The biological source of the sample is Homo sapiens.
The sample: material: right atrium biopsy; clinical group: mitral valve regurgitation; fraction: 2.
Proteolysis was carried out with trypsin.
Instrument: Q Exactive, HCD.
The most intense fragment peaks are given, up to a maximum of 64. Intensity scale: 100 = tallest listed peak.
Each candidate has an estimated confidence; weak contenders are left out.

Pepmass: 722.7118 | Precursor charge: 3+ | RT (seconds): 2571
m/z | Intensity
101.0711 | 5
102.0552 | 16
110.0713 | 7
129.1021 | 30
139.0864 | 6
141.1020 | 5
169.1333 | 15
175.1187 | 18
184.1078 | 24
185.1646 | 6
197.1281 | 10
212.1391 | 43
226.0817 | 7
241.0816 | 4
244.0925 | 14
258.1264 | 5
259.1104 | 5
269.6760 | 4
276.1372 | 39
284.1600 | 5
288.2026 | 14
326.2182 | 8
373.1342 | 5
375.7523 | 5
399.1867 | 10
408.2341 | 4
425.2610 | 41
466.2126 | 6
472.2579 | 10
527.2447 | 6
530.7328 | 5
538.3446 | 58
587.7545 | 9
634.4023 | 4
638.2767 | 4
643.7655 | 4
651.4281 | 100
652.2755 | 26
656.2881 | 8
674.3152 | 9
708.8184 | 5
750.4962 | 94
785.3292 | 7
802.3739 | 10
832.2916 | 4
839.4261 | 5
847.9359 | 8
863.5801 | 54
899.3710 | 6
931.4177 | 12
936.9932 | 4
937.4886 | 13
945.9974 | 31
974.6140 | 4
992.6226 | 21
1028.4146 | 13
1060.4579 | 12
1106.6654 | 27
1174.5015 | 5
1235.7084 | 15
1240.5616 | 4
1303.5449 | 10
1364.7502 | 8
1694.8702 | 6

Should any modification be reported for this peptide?
Yes. Reportable: oxidation on M1.

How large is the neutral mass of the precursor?
2165.114 Da, which is the difference m/z − 1.00728 multiplied by 3.

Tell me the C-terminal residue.
Arginine (R).

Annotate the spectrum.
y5 at 651.4281 | y6 at 750.4962 | y4 at 538.3446 | y7 at 863.5801 | b2-CH4SO at 212.1391 | y3 at 425.2610 | b2 at 276.1372 | y16^2 at 945.9974 | y9 at 1106.6654 | b11^2 at 652.2755 | y8 at 992.6226 | y1 at 175.1187 | imm E at 102.0552 | y10 at 1235.7084 | int. PV-CO at 169.1333 | int. DQ at 244.0925 | y2 at 288.2026 | y16-NH3^2 at 937.4886 | b9 at 1060.4579 | b8 at 931.4177 | int. PVSD at 399.1867 | b7 at 802.3739 | int. PV at 197.1281 | b11 at 1303.5449 | b4 at 472.2579 | b10^2 at 587.7545 | b6 at 674.3152 | int. PVSDQE at 656.2881 | y5^2 at 326.2182 | y14^2 at 847.9359 | y11 at 1364.7502 | imm H at 110.0713 | int. PVSDQ at 527.2447 | y14 at 1694.8702 | b8^2 at 466.2126 | y6^2 at 375.7523 | b9^2 at 530.7328 | b2-NH3 at 259.1104 | int. PVS at 284.1600 | b12^2 at 708.8184 | imm Q at 101.0711 | int. DQE at 373.1342 | y14-NH3^2 at 839.4261 | b2-H2O at 258.1264 | b10 at 1174.5015 | y8-H2O at 974.6140 | y3-NH3 at 408.2341 | b11-NH3^2 at 643.7655 | y16-H2O^2 at 936.9932 | y5-NH3 at 634.4023 | y4^2 at 269.6760

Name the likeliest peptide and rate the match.
M(ox)KPVSDQEENELVILHLR
Probability correct: 95%
Other candidates: none

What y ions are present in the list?
y1, y2, y3, y4, y5, y6, y7, y8, y9, y10, y11, y14 and y16.